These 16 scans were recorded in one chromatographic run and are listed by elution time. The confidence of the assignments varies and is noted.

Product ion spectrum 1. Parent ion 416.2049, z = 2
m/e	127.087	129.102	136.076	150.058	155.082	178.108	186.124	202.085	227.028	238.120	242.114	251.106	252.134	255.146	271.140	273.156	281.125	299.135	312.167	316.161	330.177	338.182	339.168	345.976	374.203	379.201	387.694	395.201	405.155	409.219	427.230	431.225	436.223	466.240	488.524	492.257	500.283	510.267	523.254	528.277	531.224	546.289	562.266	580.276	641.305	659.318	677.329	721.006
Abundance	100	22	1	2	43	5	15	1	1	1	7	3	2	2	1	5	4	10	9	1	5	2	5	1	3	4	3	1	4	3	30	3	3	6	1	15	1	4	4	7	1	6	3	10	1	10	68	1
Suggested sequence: GPPGSGKTM
Confidence: high
Other possibilities: n/a
Calculated mass: 830.3956 Da
Bonds covered: 8 of 8
Precursor neutral mass: 830.395 Da
Order not shown by the fragments: none
Peak labels: 127.087 a2, 150.058 y1, 155.082 b2, 186.124 GK internal, 242.114 PGS internal, 251.106 y2, 252.134 b3, 255.146 SGK-H2O internal, 273.156 SGK internal, 299.135 PGSG internal, 330.177 GSGK internal, 339.168 y7^2, 374.203 SGKT internal, 379.201 y3, 387.694 y8^2, 427.230 PGSGK internal, 436.223 y4, 523.254 y5, 528.277 PGSGKT internal, 562.266 y6-H2O, 580.276 y6, 659.318 y7-H2O, 677.329 y7

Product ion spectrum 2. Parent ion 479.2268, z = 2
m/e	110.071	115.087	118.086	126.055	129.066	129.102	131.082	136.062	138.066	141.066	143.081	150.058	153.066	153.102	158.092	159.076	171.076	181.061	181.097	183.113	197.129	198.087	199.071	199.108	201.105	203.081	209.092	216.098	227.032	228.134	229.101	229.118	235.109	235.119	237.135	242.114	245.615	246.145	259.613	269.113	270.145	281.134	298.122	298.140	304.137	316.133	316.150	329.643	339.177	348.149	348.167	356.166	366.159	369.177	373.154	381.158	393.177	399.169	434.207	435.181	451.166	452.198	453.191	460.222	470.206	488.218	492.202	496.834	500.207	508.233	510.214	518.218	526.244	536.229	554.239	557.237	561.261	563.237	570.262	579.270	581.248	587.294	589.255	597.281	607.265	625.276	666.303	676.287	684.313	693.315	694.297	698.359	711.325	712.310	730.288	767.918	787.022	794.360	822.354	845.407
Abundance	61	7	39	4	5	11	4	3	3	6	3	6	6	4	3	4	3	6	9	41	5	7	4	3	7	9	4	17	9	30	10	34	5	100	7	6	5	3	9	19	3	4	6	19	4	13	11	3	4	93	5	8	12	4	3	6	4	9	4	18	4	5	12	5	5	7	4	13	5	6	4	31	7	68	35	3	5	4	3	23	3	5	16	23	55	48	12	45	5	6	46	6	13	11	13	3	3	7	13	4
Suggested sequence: HPMSTASQV
Confidence: high
Other possibilities: n/a
Calculated mass: 956.4386 Da
Bonds covered: 7 of 8
Precursor neutral mass: 956.439 Da
Order not shown by the fragments: H1-P2
Peak labels: 110.071 H immonium, 118.086 y1, 131.082 AS-CO internal, 141.066 AS-H2O internal, 159.076 AS internal, 198.087 SQ-H2O internal, 201.105 PM-CO internal, 216.098 SQ internal, 228.134 y2-H2O, 229.101 PM internal, 229.118 y2-NH3, 235.119 b2, 246.145 y2, 298.122 PMS-H2O internal, 304.137 b6-H2O^2, 316.133 PMS internal, 316.150 y3-NH3, 348.149 b3-H2O, 366.159 b3, 435.181 b4-H2O, 453.191 b4, 488.218 PMSTA internal, 526.244 a5, 536.229 b5-H2O, 554.239 b5, 597.281 a6, 607.265 b6-H2O, 625.276 b6, 684.313 a7, 694.297 b7-H2O, 712.310 b7, 822.354 b8-H2O

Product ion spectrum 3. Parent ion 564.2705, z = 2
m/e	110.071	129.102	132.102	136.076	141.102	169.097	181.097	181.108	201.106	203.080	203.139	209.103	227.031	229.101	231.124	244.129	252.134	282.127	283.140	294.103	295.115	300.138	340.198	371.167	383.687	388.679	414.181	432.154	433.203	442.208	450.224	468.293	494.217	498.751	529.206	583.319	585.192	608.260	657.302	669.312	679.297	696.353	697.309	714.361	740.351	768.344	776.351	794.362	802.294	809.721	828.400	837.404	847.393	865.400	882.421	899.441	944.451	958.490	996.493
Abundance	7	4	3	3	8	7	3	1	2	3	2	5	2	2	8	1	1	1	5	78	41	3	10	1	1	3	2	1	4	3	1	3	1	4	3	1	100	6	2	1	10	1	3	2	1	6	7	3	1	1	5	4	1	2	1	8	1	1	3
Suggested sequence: MPANMDKHAL
Confidence: fairly high
Other possibilities: n/a
Calculated mass: 1126.5263 Da
Bonds covered: 9 of 9
Precursor neutral mass: 1126.526 Da
Order not shown by the fragments: none
Peak labels: 110.071 H immonium, 132.102 y1, 201.106 a2, 203.139 y2, 229.101 b2, 282.127 b3-H2O, 300.138 b3, 340.198 y3, 414.181 b4, 450.224 y8^2, 468.293 y4, 498.751 y9^2, 583.319 y5, 696.353 y6-H2O, 714.361 y6, 828.400 y7, 882.421 y8-NH3, 899.441 y8, 996.493 y9

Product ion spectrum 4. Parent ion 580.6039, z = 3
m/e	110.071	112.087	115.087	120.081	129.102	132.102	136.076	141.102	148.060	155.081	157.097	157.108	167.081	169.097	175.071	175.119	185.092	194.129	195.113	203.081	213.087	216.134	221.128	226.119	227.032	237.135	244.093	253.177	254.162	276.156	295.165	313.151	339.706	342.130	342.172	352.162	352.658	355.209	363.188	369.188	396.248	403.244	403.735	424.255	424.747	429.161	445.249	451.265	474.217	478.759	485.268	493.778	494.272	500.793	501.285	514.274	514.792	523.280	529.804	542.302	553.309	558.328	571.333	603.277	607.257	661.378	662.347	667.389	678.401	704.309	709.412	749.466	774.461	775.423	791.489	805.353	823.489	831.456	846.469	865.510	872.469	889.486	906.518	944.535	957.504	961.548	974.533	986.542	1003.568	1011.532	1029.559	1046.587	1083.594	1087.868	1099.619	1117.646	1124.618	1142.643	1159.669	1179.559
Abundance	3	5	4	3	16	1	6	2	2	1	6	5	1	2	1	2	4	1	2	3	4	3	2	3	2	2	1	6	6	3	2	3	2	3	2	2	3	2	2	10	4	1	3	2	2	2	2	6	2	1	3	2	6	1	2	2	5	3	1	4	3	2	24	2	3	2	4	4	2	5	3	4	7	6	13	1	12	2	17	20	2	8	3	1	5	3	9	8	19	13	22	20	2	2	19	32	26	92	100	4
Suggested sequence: DSKTFDQLTPDESKE
Confidence: fairly high
Other possibilities: n/a
Calculated mass: 1738.7897 Da
Bonds covered: 6 of 14
Precursor neutral mass: 1738.790 Da
Order not shown by the fragments: D1-L8, D11-E12
Peak labels: 120.081 F immonium, 148.060 y1, 175.071 a2, 276.156 y2, 313.151 b3-H2O, 352.658 y6^2, 363.188 y3, 474.217 y4-H2O, 607.257 y5, 704.309 y6, 805.353 y7

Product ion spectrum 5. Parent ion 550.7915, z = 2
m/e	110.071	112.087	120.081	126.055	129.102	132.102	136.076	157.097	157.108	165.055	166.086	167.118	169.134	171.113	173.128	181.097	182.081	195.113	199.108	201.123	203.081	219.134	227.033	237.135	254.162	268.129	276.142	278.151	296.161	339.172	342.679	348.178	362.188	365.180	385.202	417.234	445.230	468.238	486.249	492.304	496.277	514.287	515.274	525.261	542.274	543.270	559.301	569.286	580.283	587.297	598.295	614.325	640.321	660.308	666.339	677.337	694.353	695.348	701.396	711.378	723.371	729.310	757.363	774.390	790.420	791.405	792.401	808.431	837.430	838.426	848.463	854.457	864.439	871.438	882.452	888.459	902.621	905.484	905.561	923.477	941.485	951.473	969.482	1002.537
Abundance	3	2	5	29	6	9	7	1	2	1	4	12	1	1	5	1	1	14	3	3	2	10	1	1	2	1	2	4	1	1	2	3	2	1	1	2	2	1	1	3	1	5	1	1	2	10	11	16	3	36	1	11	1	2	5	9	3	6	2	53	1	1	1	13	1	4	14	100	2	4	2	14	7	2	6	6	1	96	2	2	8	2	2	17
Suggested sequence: RPMTTPPTSL
Confidence: high
Other possibilities: n/a
Calculated mass: 1099.5696 Da
Bonds covered: 7 of 9
Precursor neutral mass: 1099.568 Da
Order not shown by the fragments: R1-P2, P7-T8
Peak labels: 112.087 R-NH3 immonium, 132.102 y1, 201.123 y2-H2O, 219.134 y2, 237.135 b2-NH3, 254.162 b2, 342.679 b6^2, 385.202 b3, 417.234 y4, 468.238 b4-H2O, 486.249 b4, 496.277 y5-H2O, 514.287 y5, 542.274 prec-NH3^2, 559.301 a5, 569.286 b5-H2O, 587.297 b5, 666.339 b6-H2O, 854.457 a8, 864.439 b8-H2O, 882.452 b8, 941.485 a9, 951.473 b9-H2O, 969.482 b9

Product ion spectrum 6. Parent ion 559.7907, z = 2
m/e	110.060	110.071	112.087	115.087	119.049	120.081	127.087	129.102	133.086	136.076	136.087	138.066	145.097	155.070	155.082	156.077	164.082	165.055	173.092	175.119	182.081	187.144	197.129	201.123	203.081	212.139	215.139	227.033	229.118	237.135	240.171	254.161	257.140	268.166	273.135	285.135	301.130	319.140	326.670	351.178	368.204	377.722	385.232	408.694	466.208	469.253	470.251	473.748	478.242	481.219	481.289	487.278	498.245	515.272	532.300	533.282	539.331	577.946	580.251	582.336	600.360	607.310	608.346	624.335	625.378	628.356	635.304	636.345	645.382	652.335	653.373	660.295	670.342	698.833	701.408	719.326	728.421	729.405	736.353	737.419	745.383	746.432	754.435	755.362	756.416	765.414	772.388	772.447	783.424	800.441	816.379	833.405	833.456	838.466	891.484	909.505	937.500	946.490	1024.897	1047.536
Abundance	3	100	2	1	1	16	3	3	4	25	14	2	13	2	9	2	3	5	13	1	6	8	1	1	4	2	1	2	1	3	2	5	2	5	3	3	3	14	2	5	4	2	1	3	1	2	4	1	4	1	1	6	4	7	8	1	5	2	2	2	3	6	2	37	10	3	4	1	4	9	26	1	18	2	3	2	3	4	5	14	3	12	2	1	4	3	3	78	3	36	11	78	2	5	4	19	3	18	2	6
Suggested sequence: ATLPRNFHY
Confidence: high
Other possibilities: n/a
Calculated mass: 1117.5669 Da
Bonds covered: 8 of 8
Precursor neutral mass: 1117.567 Da
Order not shown by the fragments: none
Peak labels: 110.071 H immonium, 112.087 R-NH3 immonium, 120.081 F immonium, 136.076 Y immonium, 145.097 a2, 155.082 b2-H2O, 173.092 b2, 182.081 y1, 187.144 TL-CO internal, 197.129 TL-H2O internal, 215.139 TL internal, 254.161 PR internal, 257.140 FH-CO internal, 268.166 b3-H2O, 285.135 FH internal, 301.130 y2-H2O, 319.140 y2, 368.204 PRN internal, 408.694 y6-NH3^2, 466.208 y3, 469.253 b8^2, 473.748 y7^2, 481.289 LPRN internal, 515.272 y8-H2O^2, 539.331 b5, 580.251 y4, 625.378 a6, 636.345 b6-NH3, 652.335 PRNFH internal, 653.373 b6, 719.326 y5-NH3, 736.353 y5, 772.447 a7, 800.441 b7, 816.379 y6-NH3, 833.405 y6, 909.505 a8, 937.500 b8, 946.490 y7, 1047.536 y8

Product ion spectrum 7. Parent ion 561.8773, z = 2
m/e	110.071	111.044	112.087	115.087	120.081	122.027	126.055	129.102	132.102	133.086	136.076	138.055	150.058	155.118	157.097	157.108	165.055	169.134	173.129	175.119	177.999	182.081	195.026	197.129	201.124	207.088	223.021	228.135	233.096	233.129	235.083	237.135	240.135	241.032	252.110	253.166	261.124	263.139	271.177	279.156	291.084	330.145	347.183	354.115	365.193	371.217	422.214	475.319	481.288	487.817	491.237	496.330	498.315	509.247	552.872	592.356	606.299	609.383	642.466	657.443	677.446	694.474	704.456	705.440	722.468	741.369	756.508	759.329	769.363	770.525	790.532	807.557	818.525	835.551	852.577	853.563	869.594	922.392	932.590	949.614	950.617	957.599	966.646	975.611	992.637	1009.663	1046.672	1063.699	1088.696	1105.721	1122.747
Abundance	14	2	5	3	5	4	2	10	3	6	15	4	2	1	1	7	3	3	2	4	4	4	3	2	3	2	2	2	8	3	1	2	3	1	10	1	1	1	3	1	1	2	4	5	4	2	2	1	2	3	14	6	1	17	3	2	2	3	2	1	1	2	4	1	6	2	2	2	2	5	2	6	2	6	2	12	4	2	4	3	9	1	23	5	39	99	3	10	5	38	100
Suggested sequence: RPVQKLLRL
Confidence: low
Other possibilities: RPVQKLIRL - very low
These differ only by I and L, which have the same mass.
Precursor neutral mass: 1121.740 Da
Peak labels for the leading candidate: 112.087 R-NH3 immonium, 132.102 y1, 237.135 b2-NH3, 271.177 y2-NH3, 475.319 y8-NH3^2, 481.288 b4, 487.817 b8-NH3^2, 496.330 b8^2, 552.872 prec-H2O^2, 592.356 b5-NH3, 609.383 b5, 642.466 y5, 694.474 a6, 704.456 b6-H2O, 705.440 b6-NH3, 722.468 b6, 770.525 y6, 807.557 a7, 818.525 b7-NH3, 835.551 b7, 869.594 y7, 949.614 y8-NH3, 966.646 y8, 1122.747 prec

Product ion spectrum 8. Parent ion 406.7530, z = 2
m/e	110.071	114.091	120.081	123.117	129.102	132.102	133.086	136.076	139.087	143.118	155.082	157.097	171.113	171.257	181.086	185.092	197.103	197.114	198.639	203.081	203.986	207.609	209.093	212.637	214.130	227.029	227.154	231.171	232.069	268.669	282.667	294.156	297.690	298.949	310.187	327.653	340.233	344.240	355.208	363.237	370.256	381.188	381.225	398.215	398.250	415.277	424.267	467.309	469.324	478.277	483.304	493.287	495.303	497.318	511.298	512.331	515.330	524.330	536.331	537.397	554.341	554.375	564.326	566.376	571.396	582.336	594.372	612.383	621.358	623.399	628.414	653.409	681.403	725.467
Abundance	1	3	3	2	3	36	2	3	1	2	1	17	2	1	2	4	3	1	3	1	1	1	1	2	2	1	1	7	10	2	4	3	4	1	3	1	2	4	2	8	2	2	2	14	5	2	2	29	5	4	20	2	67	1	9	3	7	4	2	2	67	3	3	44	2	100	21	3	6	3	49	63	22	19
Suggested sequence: SPGRLAVL
Confidence: high
Other possibilities: n/a
Calculated mass: 811.4916 Da
Bonds covered: 7 of 7
Precursor neutral mass: 811.491 Da
Order not shown by the fragments: none
Peak labels: 114.091 y1-H2O, 132.102 y1, 143.118 AV-CO internal, 155.082 PG internal, 157.097 a2, 171.113 AV internal, 185.092 b2, 214.130 GR internal, 231.171 y2, 282.667 b6-H2O^2, 363.237 y7^2, 381.188 b4-NH3, 398.215 b4, 398.250 GRLA internal, 424.267 PGRL internal, 483.304 a5, 493.287 b5-H2O, 495.303 PGRLA internal, 511.298 b5, 554.341 a6, 564.326 b6-H2O, 571.396 y5, 582.336 b6, 594.372 PGRLAV internal, 628.414 y6, 653.409 a7, 681.403 b7, 725.467 y7

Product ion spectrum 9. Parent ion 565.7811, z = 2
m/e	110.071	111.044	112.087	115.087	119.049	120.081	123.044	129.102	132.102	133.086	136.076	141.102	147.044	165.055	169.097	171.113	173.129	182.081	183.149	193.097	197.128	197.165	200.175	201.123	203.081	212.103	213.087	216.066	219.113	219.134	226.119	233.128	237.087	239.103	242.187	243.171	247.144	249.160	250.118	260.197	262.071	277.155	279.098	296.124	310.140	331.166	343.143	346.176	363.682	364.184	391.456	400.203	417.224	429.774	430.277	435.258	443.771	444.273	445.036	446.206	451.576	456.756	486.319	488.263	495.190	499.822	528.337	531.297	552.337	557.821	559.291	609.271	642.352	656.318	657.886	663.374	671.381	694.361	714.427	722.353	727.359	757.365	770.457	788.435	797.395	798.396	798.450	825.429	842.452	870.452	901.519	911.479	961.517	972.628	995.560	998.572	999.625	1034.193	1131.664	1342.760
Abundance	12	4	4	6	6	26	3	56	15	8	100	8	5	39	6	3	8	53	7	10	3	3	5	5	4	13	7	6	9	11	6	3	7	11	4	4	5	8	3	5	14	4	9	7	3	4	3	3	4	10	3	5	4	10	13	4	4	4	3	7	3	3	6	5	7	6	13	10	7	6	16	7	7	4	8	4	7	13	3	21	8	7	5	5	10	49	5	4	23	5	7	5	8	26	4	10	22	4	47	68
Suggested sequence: KVCDIYINY
Confidence: high
Other possibilities: n/a
Calculated mass: 1129.5478 Da
Bonds covered: 5 of 8
Precursor neutral mass: 1129.548 Da
Order not shown by the fragments: K1-D4
Peak labels: 136.076 Y immonium, 182.081 y1, 200.175 a2, 279.098 y2-NH3, 296.124 y2, 446.206 b4, 531.297 a5, 559.291 b5, 694.361 a6, 722.353 b6

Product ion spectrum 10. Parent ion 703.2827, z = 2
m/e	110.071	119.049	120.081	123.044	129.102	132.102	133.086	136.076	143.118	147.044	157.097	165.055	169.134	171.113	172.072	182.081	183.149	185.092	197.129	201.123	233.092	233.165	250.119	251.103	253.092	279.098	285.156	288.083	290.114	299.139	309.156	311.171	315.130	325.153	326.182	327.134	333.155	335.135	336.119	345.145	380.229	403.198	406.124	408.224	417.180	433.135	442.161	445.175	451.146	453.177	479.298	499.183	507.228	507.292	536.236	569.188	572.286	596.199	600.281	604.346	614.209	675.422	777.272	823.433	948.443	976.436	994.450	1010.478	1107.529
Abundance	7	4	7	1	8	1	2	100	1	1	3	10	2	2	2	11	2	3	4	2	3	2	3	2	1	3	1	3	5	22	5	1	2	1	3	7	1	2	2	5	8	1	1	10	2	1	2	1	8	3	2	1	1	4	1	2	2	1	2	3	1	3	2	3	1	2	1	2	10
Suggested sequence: YYDGDIGNYYY
Confidence: high
Other possibilities: n/a
Calculated mass: 1404.5510 Da
Bonds covered: 6 of 10
Precursor neutral mass: 1404.551 Da
Order not shown by the fragments: I6-Y9
Peak labels: 136.076 Y immonium, 143.118 IG-CO internal, 171.113 IG internal, 172.072 GN internal, 182.081 y1, 251.103 YD-CO internal, 279.098 YD internal, 285.156 IGN internal, 288.083 DGD internal, 299.139 a2, 327.134 b2, 335.135 GNY internal, 336.119 YDG internal, 345.145 y2, 442.161 b3, 451.146 YDGD internal, 499.183 b4, 596.199 b5-H2O, 614.209 b5

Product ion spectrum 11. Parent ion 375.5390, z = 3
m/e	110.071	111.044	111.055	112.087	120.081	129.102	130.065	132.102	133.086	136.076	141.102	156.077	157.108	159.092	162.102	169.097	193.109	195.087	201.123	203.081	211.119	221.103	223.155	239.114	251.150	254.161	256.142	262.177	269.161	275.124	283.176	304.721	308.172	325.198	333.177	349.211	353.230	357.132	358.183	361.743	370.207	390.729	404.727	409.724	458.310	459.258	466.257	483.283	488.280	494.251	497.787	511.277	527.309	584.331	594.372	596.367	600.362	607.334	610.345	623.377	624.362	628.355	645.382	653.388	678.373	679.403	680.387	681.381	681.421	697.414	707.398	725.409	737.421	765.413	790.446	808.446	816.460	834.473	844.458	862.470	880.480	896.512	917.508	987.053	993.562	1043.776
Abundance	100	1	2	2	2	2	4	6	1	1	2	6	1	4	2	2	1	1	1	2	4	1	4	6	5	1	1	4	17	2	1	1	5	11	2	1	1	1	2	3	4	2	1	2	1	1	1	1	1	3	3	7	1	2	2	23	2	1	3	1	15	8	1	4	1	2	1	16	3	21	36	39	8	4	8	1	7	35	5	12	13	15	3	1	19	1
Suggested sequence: MPARWLTHL
Confidence: high
Other possibilities: n/a
Calculated mass: 1123.5961 Da
Bonds covered: 5 of 8
Precursor neutral mass: 1123.595 Da
Order not shown by the fragments: A3-L6
Peak labels: 110.071 H immonium, 112.087 R-NH3 immonium, 132.102 y1, 159.092 W immonium, 251.150 y2-H2O, 269.161 y2, 325.198 PAR internal, 370.207 y3, 404.727 y6-NH3^2, 488.280 y8-H2O^2, 511.277 PARW internal, 527.309 ARWL internal, 624.362 PARWL internal, 725.409 PARWLT internal, 808.446 y6-NH3, 896.512 y7, 993.562 y8

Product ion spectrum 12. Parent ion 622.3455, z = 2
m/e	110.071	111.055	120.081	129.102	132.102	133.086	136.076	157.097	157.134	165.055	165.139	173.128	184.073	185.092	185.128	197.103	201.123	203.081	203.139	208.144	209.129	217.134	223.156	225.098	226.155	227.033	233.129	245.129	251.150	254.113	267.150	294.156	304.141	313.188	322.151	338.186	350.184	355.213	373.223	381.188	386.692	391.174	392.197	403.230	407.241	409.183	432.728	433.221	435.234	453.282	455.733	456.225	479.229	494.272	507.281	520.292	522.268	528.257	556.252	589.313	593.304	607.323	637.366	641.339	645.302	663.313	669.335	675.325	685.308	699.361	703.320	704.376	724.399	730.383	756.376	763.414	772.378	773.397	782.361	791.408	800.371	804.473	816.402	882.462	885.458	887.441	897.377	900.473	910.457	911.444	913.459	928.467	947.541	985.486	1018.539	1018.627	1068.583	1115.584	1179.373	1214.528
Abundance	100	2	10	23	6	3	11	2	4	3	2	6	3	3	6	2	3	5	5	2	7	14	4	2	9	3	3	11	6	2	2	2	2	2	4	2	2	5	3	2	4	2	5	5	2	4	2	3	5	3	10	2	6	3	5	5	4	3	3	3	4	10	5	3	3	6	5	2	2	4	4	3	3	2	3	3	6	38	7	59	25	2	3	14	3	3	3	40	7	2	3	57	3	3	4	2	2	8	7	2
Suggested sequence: KPFFSPSHIAL
Confidence: high
Other possibilities: n/a
Calculated mass: 1242.6761 Da
Bonds covered: 10 of 10
Precursor neutral mass: 1242.676 Da
Order not shown by the fragments: none
Peak labels: 110.071 H immonium, 120.081 F immonium, 132.102 y1, 157.097 SP-CO internal, 185.092 SP internal, 185.128 y2-H2O, 197.103 SH-CO internal, 203.139 y2, 208.144 b2-H2O, 209.129 b2-NH3, 217.134 PF-CO internal, 223.156 HI-CO internal, 225.098 SH internal, 226.155 b2, 245.129 PF internal, 251.150 HI internal, 304.141 PSH-H2O internal, 322.151 PSH internal, 355.213 b3-H2O, 373.223 b3, 392.197 PFF internal, 409.183 SPSH internal, 435.234 PSHI internal, 453.282 y4, 455.733 b8-H2O^2, 456.225 b8-NH3^2, 479.229 PFFS internal, 520.292 b4, 589.313 b5-H2O, 607.323 b5, 637.366 y6, 663.313 PFFSPS internal, 704.376 b6, 724.399 y7, 763.414 a7, 773.397 b7-H2O, 791.408 b7, 900.473 a8, 910.457 b8-H2O, 911.444 b8-NH3, 928.467 b8, 1018.539 y9, 1115.584 y10

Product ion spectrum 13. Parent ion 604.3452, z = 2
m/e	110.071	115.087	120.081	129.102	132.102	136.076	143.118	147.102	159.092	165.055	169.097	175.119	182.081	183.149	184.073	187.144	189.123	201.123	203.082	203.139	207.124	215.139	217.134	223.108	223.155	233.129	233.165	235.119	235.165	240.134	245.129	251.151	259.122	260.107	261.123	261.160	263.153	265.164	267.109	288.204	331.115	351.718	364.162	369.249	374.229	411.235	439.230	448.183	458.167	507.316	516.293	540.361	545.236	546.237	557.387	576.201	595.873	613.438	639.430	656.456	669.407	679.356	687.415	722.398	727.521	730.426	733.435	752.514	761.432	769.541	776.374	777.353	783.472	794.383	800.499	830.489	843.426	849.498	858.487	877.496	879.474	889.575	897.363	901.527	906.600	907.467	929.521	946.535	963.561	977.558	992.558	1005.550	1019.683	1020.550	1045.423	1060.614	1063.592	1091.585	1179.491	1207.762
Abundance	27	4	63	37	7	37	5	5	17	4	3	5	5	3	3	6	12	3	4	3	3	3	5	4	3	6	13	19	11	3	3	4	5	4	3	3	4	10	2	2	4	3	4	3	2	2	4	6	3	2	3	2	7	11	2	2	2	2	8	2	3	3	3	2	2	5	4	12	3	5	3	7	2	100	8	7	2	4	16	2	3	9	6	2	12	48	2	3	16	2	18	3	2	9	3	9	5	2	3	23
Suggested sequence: FPYLRSLQAL
Confidence: high
Other possibilities: n/a
Calculated mass: 1206.6761 Da
Bonds covered: 7 of 9
Precursor neutral mass: 1206.676 Da
Order not shown by the fragments: R5-L7
Peak labels: 120.081 F immonium, 132.102 y1, 136.076 Y immonium, 203.139 y2, 217.134 a2, 245.129 b2, 669.407 y6-H2O, 687.415 y6, 730.426 PYLRSL internal, 783.472 y7-NH3, 800.499 y7, 849.498 a7, 877.496 b7, 946.535 y8-NH3, 963.561 y8, 977.558 a8, 1005.550 b8, 1060.614 y9

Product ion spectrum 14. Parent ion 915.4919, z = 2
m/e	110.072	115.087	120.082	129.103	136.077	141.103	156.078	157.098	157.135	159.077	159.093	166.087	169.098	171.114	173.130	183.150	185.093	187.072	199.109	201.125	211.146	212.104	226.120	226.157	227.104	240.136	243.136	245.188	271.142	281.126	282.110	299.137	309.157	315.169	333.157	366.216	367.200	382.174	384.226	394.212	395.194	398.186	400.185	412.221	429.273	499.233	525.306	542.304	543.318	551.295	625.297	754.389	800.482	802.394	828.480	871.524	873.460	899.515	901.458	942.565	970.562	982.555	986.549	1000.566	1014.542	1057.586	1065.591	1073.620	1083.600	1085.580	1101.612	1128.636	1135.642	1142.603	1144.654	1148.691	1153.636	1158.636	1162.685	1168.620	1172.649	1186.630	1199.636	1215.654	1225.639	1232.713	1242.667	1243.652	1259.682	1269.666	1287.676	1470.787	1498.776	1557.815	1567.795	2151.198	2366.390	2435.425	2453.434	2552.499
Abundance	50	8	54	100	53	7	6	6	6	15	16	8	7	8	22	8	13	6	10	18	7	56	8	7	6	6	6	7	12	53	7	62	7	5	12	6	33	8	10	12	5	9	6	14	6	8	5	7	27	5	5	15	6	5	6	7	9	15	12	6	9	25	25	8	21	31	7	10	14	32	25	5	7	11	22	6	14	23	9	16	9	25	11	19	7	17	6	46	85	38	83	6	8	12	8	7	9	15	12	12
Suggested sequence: DAPSNLRFLATTPNSLL
Confidence: high
Other possibilities: n/a
Calculated mass: 1828.9683 Da
Bonds covered: 10 of 16
Precursor neutral mass: 1828.969 Da
Order not shown by the fragments: D1-A2, P3-L6, P13-N14
Peak labels: 120.082 F immonium, 159.077 a2, 187.072 b2, 245.188 y2, 281.126 PSN-H2O internal, 299.137 PSN internal, 315.169 SNL internal, 400.185 TPNS internal, 412.221 PSNL internal, 525.306 y5-H2O, 543.318 y5, 754.389 b7, 873.460 a8, 901.458 b8, 986.549 a9, 1014.542 b9, 1057.586 a10, 1085.580 b10, 1158.636 a11, 1168.620 b11-H2O, 1186.630 b11, 1232.713 y11, 1259.682 a12, 1269.666 b12-H2O, 1287.676 b12, 1470.787 a14, 1498.776 b14, 1567.795 b15-H2O

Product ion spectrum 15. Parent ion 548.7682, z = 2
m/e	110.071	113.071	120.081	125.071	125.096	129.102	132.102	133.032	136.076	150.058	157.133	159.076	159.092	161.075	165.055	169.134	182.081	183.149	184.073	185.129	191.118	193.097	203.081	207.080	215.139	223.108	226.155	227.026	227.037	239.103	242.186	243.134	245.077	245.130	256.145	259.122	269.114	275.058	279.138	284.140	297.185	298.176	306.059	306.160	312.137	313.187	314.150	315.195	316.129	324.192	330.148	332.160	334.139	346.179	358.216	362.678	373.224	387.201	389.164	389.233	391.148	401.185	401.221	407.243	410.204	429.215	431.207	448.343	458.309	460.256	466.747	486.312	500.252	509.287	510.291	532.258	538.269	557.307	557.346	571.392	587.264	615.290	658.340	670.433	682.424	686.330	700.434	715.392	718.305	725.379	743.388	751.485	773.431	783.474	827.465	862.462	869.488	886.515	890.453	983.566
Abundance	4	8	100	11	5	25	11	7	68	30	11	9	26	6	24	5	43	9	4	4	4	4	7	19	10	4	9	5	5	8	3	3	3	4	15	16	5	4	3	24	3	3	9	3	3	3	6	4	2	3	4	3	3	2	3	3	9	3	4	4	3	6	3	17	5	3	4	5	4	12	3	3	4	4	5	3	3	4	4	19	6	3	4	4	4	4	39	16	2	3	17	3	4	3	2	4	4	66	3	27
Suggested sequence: KPSFPWFGM
Confidence: high
Other possibilities: n/a
Calculated mass: 1095.5212 Da
Bonds covered: 7 of 8
Precursor neutral mass: 1095.522 Da
Order not shown by the fragments: K1-P2
Peak labels: 120.081 F immonium, 150.058 y1, 159.092 W immonium, 207.080 y2, 226.155 b2, 313.187 b3, 314.150 PSF-H2O internal, 332.160 PSF internal, 431.207 FPW internal, 460.256 b4, 557.307 b5, 615.290 PSFPW internal, 715.392 a6, 725.379 b6-H2O, 743.388 b6, 862.462 a7, 890.453 b7
Looks chimeric with: VPTMAWMM(ox)L/2 at m/z 548.26, with 132.102 y1, 279.138 y2, 298.176 b3, 429.215 b4, 500.252 b5, 686.330 b6

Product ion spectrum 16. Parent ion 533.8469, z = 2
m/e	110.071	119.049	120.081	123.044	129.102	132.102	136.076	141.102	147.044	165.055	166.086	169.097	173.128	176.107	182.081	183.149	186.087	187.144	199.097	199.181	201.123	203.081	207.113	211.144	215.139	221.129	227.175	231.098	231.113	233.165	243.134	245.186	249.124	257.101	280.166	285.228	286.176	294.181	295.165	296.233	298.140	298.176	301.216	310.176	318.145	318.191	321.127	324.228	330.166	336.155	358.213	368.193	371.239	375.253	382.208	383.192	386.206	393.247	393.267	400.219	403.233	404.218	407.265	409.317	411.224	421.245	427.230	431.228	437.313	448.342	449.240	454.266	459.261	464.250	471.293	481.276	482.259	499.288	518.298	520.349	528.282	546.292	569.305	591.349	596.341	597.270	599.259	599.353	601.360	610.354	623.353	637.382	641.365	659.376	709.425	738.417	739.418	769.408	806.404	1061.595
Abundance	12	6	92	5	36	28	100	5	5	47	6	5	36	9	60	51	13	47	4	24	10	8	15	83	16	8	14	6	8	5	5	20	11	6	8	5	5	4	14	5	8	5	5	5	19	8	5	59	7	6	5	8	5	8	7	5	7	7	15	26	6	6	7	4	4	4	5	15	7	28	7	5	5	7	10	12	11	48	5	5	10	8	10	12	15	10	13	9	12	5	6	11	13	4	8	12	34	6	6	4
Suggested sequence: TIANVPILIL
Confidence: high
Other possibilities: n/a
Calculated mass: 1065.6798 Da
Bonds covered: 8 of 9
Precursor neutral mass: 1065.679 Da
Order not shown by the fragments: T1-I2
Peak labels: 132.102 y1, 187.144 a2, 215.139 b2, 227.175 y2-H2O, 245.186 y2, 286.176 b3, 382.208 b4-H2O, 383.192 b4-NH3, 400.219 b4, 471.293 a5, 481.276 b5-H2O, 482.259 b5-NH3, 499.288 b5, 596.341 b6, 709.425 b7

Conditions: Source species: Homo sapiens. Note that the peptides were measured with no protease digestion. Measured on orbitrap.